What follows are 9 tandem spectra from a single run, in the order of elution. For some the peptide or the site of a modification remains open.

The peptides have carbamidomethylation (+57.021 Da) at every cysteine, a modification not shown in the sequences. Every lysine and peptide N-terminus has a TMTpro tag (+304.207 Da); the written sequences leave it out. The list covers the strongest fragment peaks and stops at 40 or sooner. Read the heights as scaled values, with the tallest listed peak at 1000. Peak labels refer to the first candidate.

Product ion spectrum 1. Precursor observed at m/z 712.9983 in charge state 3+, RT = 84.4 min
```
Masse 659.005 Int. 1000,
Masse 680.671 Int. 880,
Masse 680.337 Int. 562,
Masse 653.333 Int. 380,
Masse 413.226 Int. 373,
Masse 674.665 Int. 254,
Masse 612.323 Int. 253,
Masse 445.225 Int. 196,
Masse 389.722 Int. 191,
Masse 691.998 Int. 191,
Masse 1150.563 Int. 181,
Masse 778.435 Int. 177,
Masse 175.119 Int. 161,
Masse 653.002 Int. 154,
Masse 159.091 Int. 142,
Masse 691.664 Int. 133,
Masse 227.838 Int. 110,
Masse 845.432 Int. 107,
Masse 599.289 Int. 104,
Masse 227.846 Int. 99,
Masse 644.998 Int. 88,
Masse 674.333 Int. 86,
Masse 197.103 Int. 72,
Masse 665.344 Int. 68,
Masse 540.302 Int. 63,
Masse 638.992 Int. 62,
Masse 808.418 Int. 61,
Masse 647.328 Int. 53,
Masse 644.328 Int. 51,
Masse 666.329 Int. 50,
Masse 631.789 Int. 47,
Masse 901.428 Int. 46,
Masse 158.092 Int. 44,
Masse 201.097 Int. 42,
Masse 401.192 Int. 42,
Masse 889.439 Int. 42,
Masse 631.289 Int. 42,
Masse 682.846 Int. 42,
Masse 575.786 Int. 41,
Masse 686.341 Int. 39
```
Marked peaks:
ion	m/z
y1-NH3	158.092
immonium W	159.091
y1	175.119
b4 2+	389.722
y7-CH4SO 2+	413.226
y7 2+	445.225
b8-H3PO4 2+	575.786
y5-CH4SO	612.323
y11-H3PO4 2+	631.289
y11-H3PO4 2+ isotope	631.789
precursor-H3PO4 3+	680.337
precursor-H3PO4 3+ isotope	680.671
precursor-CH4SO 3+	691.664
precursor-CH4SO 3+ isotope	691.998
b4	778.435
y7	889.439
b8-H3PO4	1150.563
Possible sequences:
1. TRTDS[Phospho]TSDGRPAWM[Oxidation]R | speculative
2. TRTDSTS[Phospho]DGRPAWM[Oxidation]R | speculative
3. TRTDST[Phospho]SDGRPAWM[Oxidation]R | speculative

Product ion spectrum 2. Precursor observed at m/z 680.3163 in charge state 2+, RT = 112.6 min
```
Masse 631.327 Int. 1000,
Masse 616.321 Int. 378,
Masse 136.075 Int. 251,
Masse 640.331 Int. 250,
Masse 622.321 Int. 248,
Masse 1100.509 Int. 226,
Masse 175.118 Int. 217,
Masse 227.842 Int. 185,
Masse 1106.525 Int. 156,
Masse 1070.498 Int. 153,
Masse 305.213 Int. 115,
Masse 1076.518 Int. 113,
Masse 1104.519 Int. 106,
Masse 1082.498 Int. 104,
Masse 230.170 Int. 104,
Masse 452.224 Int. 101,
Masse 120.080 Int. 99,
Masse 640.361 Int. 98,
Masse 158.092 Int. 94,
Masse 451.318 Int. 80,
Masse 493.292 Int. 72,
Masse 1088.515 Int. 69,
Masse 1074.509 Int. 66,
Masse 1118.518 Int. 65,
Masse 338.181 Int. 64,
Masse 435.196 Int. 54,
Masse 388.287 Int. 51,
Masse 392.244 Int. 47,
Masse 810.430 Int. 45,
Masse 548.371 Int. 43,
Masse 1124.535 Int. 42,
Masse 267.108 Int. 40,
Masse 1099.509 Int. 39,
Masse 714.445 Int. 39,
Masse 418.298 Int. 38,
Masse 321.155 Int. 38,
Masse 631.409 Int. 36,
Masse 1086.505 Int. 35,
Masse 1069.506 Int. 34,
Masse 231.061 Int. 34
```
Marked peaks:
ion	m/z
immonium F	120.080
immonium Y	136.075
y1-NH3	158.092
y1	175.118
intact tag	305.213
y2-NH3	321.155
y2	338.181
b1	392.244
y3-NH3	435.196
y3	452.224
b2	493.292
precursor-H3PO4 2+	631.327
b3	640.361
b5-H3PO4	810.430
Possible sequences:
1. STFS[Phospho]TNYR | tentative
2. STFST[Phospho]NYR | tentative
Species: Homo sapiens

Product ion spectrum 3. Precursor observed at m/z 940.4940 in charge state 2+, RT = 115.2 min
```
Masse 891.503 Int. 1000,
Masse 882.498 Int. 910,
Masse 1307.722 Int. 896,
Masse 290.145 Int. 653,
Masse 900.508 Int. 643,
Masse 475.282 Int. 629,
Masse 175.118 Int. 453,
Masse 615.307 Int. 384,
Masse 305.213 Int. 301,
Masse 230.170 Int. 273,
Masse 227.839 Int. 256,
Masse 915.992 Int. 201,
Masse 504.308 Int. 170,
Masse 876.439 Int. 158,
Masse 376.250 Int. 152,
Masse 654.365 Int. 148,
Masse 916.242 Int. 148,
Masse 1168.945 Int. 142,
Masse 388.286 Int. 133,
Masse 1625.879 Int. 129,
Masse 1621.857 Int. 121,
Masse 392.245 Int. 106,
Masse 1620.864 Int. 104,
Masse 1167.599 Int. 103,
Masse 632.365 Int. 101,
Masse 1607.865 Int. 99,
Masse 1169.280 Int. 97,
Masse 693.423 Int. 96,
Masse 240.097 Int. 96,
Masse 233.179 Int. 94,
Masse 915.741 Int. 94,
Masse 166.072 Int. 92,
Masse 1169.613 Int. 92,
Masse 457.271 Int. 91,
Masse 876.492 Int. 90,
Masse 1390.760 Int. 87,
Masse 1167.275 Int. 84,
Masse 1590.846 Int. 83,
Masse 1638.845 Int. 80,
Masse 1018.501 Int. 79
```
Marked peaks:
ion	m/z
y1	175.118
y2	290.145
intact tag	305.213
b1	392.245
b2-H3PO4	475.282
y5	615.307
y8 2+	654.365
internal PYK	693.423
precursor-H3PO4 2+	891.503
y8	1307.722
y9-H3PO4	1390.760
b8	1590.846
Possible sequences:
1. ST[Phospho]PYKPIDDR | firm
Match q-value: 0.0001
Species: Homo sapiens

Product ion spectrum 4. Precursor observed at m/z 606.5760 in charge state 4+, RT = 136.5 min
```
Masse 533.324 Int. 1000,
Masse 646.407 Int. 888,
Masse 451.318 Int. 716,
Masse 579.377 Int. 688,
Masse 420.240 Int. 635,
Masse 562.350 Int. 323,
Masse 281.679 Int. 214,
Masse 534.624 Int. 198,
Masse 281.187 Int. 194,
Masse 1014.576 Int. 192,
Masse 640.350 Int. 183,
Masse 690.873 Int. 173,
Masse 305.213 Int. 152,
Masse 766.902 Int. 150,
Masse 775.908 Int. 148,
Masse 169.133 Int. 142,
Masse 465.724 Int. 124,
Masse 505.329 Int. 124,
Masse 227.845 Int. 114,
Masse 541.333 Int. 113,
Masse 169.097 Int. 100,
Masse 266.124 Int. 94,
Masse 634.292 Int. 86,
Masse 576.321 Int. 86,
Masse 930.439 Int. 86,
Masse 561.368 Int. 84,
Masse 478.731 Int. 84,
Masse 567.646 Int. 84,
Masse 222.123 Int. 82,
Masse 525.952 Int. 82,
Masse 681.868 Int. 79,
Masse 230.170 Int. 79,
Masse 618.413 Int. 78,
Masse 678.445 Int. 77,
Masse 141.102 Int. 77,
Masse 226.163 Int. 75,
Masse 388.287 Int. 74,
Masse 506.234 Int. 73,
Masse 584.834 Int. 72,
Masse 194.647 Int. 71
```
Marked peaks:
ion	m/z
internal PA-CO	141.102
internal PA	169.097
y1 2+	226.163
internal HQ	266.124
y2-NH3 2+	281.679
intact tag	305.213
b1	420.240
y1	451.318
a2	505.329
internal PAAEH	506.234
b2	533.324
y2-H2O	561.368
y2-NH3	562.350
b8 2+	576.321
y2	579.377
a3	618.413
internal PAAEHQ	634.292
b9 2+	640.350
b3	646.407
y3	678.445
b10-H2O 2+	681.868
b10 2+	690.873
b12-H3PO4 2+	775.908
b7	1014.576
Possible sequences:
1. DILPAAEHQTTS[Phospho]PVQK | fair
2. DILPAAEHQTT[Phospho]SPVQK | speculative
3. DILPAAEHQT[Phospho]TSPVQK | speculative
Species: Homo sapiens

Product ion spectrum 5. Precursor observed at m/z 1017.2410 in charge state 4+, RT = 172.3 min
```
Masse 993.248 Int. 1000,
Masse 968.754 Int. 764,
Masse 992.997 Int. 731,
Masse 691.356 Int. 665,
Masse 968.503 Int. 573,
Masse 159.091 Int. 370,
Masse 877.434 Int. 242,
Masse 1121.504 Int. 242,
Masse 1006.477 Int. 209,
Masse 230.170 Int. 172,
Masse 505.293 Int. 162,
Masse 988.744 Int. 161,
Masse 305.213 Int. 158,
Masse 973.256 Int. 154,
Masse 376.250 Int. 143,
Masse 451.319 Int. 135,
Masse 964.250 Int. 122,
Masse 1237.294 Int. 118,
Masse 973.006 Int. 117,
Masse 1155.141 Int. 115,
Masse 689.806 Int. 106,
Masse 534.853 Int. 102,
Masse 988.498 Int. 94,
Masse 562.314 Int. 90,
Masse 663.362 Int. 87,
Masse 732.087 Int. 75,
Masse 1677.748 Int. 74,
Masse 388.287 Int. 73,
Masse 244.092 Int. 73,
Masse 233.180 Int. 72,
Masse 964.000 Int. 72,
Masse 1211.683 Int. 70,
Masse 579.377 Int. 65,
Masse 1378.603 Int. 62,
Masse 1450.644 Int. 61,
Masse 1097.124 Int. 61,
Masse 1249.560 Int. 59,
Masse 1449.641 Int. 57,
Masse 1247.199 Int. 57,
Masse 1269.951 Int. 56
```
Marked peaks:
ion	m/z
immonium W	159.091
intact tag	305.213
b1	376.250
y1	451.319
b2	505.293
y4 2+	534.853
b3	562.314
y2	579.377
a4	663.362
b4	691.356
b5	877.434
b6	1006.477
b7	1121.504
b8	1249.560
b9	1378.603
b10	1449.641
b19-H3PO4 2+	1450.644
b12	1677.748
Possible sequences:
1. AEGEWEDQEALDYFS[Phospho]DKES[Phospho]GKQK | fair
2. AEGEWEDQEALDY[Phospho]FS[Phospho]DKESGKQK | speculative
3. AEGEWEDQEALDY[Phospho]FSDKES[Phospho]GKQK | speculative
Species: Homo sapiens

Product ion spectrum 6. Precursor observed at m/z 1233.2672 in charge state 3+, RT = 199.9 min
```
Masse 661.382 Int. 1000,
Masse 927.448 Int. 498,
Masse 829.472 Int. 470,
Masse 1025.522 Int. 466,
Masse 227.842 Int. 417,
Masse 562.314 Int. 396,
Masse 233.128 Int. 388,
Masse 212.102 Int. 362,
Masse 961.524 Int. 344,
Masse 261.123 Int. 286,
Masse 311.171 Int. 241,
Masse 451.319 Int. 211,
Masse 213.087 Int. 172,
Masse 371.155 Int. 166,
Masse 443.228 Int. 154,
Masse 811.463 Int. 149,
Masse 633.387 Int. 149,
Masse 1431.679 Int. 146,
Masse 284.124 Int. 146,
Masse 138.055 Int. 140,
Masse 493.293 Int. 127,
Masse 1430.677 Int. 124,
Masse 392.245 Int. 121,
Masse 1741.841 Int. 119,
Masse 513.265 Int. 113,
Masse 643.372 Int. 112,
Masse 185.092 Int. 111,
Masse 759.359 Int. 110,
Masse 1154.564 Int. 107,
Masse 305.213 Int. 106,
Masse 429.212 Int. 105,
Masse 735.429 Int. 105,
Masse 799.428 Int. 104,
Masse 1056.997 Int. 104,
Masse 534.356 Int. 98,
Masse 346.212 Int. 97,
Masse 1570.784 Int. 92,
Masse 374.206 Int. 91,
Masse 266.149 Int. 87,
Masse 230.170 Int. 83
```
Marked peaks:
ion	m/z
internal SP	185.092
internal PN	212.102
internal PD	213.087
internal PY-CO	233.128
internal PY	261.123
internal PAP	266.149
internal PDA	284.124
intact tag	305.213
internal PNV	311.171
internal PDAS	371.155
internal PYI	374.206
b1	392.245
internal PAPY	429.212
y1	451.319
b2	493.293
y6 2+	513.265
y2-CH4SO	534.356
b3-H3PO4	562.314
b4-H3PO4	661.382
y4-CH4SO	735.429
b4	759.359
y4	799.428
b6-H3PO4	829.472
b6	927.448
y6-CH4SO	961.524
y6	1025.522
y7	1154.564
y9	1430.677
y9 isotope	1431.679
Possible sequences:
1. STS[Phospho]VPAPYISVTPDASPNVFEEPESNM[Oxidation]K | good
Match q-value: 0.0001
Species: Homo sapiens

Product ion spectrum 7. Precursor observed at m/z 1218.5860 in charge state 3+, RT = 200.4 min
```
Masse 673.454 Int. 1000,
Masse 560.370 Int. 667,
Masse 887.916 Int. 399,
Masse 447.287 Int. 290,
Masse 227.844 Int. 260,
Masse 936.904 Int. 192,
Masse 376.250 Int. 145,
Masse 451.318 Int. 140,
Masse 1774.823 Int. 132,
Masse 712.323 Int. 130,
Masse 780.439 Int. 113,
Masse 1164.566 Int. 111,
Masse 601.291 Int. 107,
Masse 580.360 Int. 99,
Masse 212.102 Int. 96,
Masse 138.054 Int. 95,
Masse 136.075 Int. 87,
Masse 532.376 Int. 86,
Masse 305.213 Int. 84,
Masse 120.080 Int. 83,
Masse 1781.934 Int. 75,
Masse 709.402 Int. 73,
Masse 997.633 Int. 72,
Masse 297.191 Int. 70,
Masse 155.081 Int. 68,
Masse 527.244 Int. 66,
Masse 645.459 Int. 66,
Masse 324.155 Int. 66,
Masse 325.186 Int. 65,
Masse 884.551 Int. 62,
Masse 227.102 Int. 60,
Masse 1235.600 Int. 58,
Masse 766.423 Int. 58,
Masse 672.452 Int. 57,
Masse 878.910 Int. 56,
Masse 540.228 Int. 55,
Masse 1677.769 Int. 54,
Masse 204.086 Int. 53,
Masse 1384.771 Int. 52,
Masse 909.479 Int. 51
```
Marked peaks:
ion	m/z
immonium F	120.080
immonium Y	136.075
internal PG	155.081
internal PGG	212.102
internal PE	227.102
intact tag	305.213
internal PPE	324.155
internal IPGG	325.186
b1	376.250
b2	447.287
y1	451.318
internal PGGLSD	527.244
a3	532.376
internal PPESE	540.228
b3	560.370
y2	580.360
a4	645.459
b4	673.454
y3	709.402
y4	780.439
b7	884.551
y14-H3PO4 2+	887.916
y5	909.479
y14 2+	936.904
b8	997.633
y8-H3PO4	1164.566
y9-H3PO4	1235.600
b12	1384.771
y13-H3PO4	1677.769
y14-H3PO4	1774.823
b15	1781.934
Possible sequences:
1. AALIPGGLSDGQFYSPPESEAGS[Phospho]EEAEEK | firm
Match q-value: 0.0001
Species: Homo sapiens

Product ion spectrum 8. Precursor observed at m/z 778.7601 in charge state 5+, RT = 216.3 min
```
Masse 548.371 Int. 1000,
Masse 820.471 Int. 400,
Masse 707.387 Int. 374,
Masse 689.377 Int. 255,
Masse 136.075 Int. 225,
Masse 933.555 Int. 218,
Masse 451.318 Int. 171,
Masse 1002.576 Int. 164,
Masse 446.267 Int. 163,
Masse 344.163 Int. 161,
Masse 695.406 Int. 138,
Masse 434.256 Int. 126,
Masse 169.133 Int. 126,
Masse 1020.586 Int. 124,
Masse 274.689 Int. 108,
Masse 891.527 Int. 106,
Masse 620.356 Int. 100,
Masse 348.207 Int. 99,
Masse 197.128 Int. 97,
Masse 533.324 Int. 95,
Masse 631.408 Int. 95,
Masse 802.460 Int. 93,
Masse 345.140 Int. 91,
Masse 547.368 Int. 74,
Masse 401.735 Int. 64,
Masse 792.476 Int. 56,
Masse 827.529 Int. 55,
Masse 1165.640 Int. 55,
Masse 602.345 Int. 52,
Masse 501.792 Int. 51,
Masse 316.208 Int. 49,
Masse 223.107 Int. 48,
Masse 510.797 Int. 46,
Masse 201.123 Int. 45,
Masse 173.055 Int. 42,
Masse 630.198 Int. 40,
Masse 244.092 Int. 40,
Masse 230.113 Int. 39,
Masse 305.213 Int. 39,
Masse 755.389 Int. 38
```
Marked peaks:
ion	m/z
immonium Y	136.075
internal PV-CO	169.133
internal GD	173.055
internal PV	197.128
internal SL	201.123
internal QD	244.092
y2 2+	274.689
intact tag	305.213
y3-CH4SO 2+	316.208
internal PVM[Oxidation]	344.163
y3 2+	348.207
b1	434.256
y5 2+	446.267
y1	451.318
b2	533.324
y2	548.371
b3-H2O	602.345
b3	620.356
y3-CH4SO	631.408
b4-H2O	689.377
y3	695.406
b4	707.387
a5	792.476
b5-H2O	802.460
b5	820.471
y5-CH4SO	827.529
y5	891.527
b6	933.555
b7-H2O	1002.576
b7	1020.586
b8-H2O	1165.640
Possible sequences:
1. EVSSLLSYT[Phospho]QDLTGDGDGEDGDGSDTPVM[Oxidation]PK | speculative
2. EVSSLLSYTQDLTGDGDGEDGDGSDT[Phospho]PVM[Oxidation]PK | speculative
3. EVSSLLSYTQDLTGDGDGEDGDGS[Phospho]DTPVM[Oxidation]PK | speculative
4. EVSSLLSYTQDLT[Phospho]GDGDGEDGDGSDTPVM[Oxidation]PK | speculative
Species: Homo sapiens

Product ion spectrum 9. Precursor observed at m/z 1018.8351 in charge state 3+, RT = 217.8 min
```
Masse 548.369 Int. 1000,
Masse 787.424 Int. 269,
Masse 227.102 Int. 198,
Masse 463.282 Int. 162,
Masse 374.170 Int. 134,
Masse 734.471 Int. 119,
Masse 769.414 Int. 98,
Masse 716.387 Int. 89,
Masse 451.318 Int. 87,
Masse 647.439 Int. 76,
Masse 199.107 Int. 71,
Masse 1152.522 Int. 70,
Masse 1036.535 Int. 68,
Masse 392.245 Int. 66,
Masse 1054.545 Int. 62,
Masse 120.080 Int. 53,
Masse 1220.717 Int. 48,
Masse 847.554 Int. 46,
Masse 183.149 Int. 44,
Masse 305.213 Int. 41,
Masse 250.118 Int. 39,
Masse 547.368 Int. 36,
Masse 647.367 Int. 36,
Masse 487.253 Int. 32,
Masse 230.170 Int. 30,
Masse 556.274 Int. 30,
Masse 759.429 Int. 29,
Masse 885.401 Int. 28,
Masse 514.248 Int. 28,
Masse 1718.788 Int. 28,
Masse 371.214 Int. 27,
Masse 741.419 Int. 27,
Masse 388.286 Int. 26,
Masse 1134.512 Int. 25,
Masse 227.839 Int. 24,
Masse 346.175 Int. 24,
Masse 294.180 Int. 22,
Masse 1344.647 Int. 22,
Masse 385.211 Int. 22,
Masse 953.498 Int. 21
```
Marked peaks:
ion	m/z
immonium F	120.080
internal PE-CO	199.107
internal PE	227.102
intact tag	305.213
internal PEF	374.170
b1	392.245
y1	451.318
b2	463.282
internal PEFL	487.253
internal PLSTD	514.248
y2	548.369
b4	647.367
y3	647.439
b5-H3PO4	716.387
y4	734.471
b6-H3PO4	787.424
y5	847.554
b6	885.401
b9-H3PO4	1152.522
y8	1220.717
Possible sequences:
1. SAPSS[Phospho]APST[Phospho]PLSTDAPEFLSVPK | tentative
2. SAPSS[Phospho]APS[Phospho]TPLSTDAPEFLSVPK | speculative
3. SAPSS[Phospho]APSTPLS[Phospho]TDAPEFLSVPK | speculative
Species: Homo sapiens

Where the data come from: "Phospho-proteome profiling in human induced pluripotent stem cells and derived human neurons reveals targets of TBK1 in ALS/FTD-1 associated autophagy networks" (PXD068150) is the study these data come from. Source organism: Homo sapiens. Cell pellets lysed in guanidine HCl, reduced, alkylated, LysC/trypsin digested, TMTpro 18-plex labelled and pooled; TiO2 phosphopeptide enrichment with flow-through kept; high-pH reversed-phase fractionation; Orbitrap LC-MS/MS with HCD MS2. Sample conditions: method: TMTpro 18-plex, Orbitrap HCD MS2. Digestion: trypsin. MS/MS fragmentation: HCD.